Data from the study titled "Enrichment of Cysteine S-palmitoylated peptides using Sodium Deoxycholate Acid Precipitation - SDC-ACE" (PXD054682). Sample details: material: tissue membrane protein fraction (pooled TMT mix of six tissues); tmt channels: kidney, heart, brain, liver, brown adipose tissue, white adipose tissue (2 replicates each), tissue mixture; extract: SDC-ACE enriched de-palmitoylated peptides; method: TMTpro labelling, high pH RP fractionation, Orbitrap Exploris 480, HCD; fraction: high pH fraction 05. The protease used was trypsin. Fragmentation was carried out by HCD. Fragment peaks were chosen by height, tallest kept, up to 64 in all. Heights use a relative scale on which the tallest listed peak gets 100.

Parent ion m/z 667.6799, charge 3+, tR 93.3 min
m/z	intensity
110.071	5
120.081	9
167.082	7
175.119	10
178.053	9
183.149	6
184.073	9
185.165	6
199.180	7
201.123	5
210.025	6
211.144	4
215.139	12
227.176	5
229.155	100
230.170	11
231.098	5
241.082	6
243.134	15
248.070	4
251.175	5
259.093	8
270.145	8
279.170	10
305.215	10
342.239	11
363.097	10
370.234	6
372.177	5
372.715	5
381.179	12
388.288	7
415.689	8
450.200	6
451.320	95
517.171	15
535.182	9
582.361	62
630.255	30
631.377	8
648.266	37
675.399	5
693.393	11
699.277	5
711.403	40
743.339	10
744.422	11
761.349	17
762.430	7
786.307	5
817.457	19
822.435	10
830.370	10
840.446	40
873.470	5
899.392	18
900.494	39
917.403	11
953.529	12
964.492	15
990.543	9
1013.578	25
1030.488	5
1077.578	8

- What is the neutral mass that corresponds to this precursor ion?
  2000.018 Da, i.e. (m/z − 1.00728) × 3.

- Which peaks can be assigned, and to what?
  {"y1": 451.320, "y2": 582.361, "y4": 840.446, "y3": 711.403, "b6": 648.266, "b6-H2O": 630.255, "b7": 761.349, "int LE": 243.134, "b5-H2O": 517.171, "y5": 953.529, "int TL": 215.139, "b9-H2O": 917.403, "y3-H2O": 693.393, "y4-H2O": 822.435, "b7-H2O": 743.339, "b3": 363.097, "b8-H2O": 830.370, "intact tag": 305.215, "b5": 535.182, "int EE": 259.093, "int LL-CO": 199.180, "int EE-H2O": 241.082, "int LEE": 372.177, "int LS": 201.123, "int LL": 227.176, "b10-H2O": 1030.488, "int EE-CO": 231.098, "b2": 248.070}

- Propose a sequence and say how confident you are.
  C(+57.02)SDATLLSSLLEEMK(+304.21)
Posterior probability: 99%

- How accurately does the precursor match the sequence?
  We calculate m/z 667.6783, so the error is +2.4 ppm.

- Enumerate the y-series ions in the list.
  y1, y2, y3, y4 and y5.

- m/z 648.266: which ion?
  Ion: b6. m/z: 648.266. Corresponds to the first 6 residues (CSDATL), charge 1+.

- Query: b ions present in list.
  b2, b3, b5, b6 and b7.